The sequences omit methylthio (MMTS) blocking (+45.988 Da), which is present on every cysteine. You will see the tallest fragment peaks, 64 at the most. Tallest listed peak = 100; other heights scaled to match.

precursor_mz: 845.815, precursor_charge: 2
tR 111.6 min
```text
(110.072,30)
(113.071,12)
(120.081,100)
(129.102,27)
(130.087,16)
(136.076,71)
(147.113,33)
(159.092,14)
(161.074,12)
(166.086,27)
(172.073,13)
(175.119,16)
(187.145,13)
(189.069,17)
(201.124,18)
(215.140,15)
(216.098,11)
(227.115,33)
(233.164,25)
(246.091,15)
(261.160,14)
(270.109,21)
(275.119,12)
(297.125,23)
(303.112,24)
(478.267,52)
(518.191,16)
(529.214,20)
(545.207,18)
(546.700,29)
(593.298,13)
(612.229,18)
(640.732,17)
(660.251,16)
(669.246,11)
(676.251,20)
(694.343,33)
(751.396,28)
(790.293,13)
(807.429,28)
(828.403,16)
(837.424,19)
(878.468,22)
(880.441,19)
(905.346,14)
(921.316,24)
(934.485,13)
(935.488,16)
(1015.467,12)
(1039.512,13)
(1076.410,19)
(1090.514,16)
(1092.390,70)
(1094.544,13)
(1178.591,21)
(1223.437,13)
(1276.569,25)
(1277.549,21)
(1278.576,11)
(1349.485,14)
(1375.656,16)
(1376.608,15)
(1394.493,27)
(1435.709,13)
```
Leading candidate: DPGMGAM[+15.9949]GGMGGGMGGGMF
Conf.: tentative, 45%
Next best: DPGM[+15.9949]GAMGGMGGGMGGGMF, tentative, 40%; DPGMGAMGGM[+15.9949]GGGMGGGMF, speculative, 15%
Positional isomers that this scan does not fully resolve.
Protein: 60 kDa heat shock protein, mitochondrial (Hspd1, P63039)
Position in protein: 555-573
Neutral mass: 1689.615 Da
Assigned peaks (best match): immonium F at 120.081 | y1 at 166.086 | int GGG at 172.073 | int GMG at 246.091 | b3 at 270.109 | y2 at 297.125 | int GGMG at 303.112 | b6 at 529.214 | b7 at 676.251 | b9 at 790.293 | b10 at 921.316 | b13 at 1092.390 | b14 at 1223.437 | b17 at 1394.493

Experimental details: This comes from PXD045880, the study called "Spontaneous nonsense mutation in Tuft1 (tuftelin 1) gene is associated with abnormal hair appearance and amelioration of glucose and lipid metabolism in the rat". Sample source (organism): Rattus norvegicus. The sample was digested using trypsin. Instrument used: Orbitrap Exploris 480. Fragmentation used: HCD.